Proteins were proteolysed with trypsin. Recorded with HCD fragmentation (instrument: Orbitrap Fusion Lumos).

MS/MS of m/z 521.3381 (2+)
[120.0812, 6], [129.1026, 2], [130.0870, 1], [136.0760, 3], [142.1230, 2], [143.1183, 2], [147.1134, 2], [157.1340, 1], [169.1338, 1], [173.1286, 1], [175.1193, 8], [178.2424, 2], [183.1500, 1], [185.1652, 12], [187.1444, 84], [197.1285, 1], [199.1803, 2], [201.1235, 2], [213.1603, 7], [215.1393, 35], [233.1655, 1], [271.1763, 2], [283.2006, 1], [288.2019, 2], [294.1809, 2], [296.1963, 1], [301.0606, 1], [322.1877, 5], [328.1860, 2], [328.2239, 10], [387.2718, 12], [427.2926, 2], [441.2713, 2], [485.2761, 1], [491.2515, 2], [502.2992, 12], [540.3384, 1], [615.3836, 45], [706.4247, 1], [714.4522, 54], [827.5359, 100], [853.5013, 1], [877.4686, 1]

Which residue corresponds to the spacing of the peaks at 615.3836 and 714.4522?
Gap 99.0686: valine (V), residue mass 99.0684.

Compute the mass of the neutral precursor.
Neutral mass = 2 × (m/z − 1.00728) = 1040.662 Da.

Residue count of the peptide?
9 amino acid residues.

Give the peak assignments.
{"y1 +R": 175.12, "y2 +L": 288.20, "y3 +V": 387.27, "y4 +D": 502.30, "y5 +I": 615.38, "y6 +V": 714.45, "y7 +I": 827.54, "b2 +TI": 215.14, "b3 +I": 328.22, "b4 +V": 427.29, "y2-NH3": 271.18, "y4-NH3": 485.28, "b2-H2O": 197.13, "a2": 187.14, "int IV-CO": 185.17, "int IV": 213.16, "int VID": 328.19, "int IVID": 441.27}

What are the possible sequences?
TIIVIDVLR
Estimated probability: 99%

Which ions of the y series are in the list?
y1, y2, y3, y4, y5, y6 and y7.